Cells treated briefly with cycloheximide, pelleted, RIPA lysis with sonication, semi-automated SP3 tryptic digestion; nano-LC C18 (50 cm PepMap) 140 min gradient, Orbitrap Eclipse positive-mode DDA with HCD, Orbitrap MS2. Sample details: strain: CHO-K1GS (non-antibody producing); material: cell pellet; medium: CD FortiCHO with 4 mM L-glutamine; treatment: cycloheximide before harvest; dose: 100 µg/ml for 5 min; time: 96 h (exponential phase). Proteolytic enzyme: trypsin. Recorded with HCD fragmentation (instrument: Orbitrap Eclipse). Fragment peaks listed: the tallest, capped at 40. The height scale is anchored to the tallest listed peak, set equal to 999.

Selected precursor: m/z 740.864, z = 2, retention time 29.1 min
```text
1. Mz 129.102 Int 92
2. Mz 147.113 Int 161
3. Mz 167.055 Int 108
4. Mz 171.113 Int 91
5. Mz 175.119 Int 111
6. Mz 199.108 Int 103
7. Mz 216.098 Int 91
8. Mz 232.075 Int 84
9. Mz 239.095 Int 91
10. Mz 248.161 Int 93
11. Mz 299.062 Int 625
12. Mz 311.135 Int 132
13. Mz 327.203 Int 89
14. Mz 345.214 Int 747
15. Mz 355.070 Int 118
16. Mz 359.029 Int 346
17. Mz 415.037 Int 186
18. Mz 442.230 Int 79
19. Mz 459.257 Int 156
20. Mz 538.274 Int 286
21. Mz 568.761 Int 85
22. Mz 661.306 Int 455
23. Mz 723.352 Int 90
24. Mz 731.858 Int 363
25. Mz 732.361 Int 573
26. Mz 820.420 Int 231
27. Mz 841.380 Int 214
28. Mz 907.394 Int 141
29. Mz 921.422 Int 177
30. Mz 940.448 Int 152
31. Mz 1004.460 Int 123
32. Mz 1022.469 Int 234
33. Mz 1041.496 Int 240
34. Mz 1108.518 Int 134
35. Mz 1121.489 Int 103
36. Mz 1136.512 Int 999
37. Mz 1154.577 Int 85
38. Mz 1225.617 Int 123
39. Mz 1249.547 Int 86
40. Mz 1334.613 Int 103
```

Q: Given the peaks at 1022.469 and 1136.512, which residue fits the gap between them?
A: Gap 114.043: asparagine (N), residue mass 114.043.

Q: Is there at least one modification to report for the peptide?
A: No, there is none to report.

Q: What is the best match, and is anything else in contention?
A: GGNRFEPYTNPTK (confident)

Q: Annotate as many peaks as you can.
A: 129.102 -> y1-H2O, 147.113 -> y1, 171.113 -> int. PT-CO, 199.108 -> int. PT, 216.098 -> int. TN, 248.161 -> y2, 327.203 -> y3-H2O, 345.214 -> y3, 442.230 -> y4-NH3, 459.257 -> y4, 568.761 -> b10++, 661.306 -> b6, 731.858 -> precursor-H2O++, 732.361 -> precursor-H2O++ isotope, 820.420 -> y7, 921.422 -> b8, 1004.460 -> b9-H2O, 1022.469 -> b9, 1108.518 -> a10, 1136.512 -> b10, 1334.613 -> b12